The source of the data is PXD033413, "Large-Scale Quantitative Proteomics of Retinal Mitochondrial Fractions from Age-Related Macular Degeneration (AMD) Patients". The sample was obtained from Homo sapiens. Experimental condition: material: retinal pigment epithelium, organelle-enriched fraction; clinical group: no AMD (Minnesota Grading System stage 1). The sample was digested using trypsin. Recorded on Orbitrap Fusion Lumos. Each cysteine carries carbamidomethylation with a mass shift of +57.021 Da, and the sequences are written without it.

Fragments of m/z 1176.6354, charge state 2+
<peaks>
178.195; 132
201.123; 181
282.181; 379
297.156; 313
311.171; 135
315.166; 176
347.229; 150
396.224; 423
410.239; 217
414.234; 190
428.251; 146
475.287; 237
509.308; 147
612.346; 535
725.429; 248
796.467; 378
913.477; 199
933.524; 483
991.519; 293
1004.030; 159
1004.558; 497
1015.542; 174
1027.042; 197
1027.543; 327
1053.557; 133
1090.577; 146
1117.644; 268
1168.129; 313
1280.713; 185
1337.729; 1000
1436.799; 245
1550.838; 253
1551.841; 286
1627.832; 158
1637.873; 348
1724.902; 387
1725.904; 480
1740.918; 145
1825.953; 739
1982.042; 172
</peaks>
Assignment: ISVAGVTSSNVGYLAHAIHQVTK [99%]
Monoisotopic mass: 2351.2597 Da
Error: -1.5 ppm
Intensity explained: 86%
Cleavages seen: 19 of 22
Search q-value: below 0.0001
Protein's organism: Homo sapiens
Neutral mass: 2351.256 Da
Labelled peaks: 201.123 = b(2); 282.181 = b(3)-H2O; 315.166 = int. SVAG; 347.229 = y(3); 410.239 = b(5)-H2O; 428.251 = b(5); 475.287 = y(4); 509.308 = b(6)-H2O; 612.346 = y(5); 725.429 = y(6); 796.467 = y(7); 913.477 = y(17)^2; 933.524 = y(8); 991.519 = y(19)^2; 1004.558 = y(9); 1015.542 = b(11); 1027.042 = y(20)^2; 1027.543 = y(20)^2+i; 1117.644 = y(10); 1168.129 = precursor-NH3^2; 1280.713 = y(11); 1337.729 = y(12); 1436.799 = y(13); 1550.838 = y(14); 1551.841 = y(14)+i; 1627.832 = b(17); 1637.873 = y(15); 1724.902 = y(16); 1725.904 = y(16)+i; 1740.918 = b(18); 1825.953 = y(17); 1982.042 = y(19)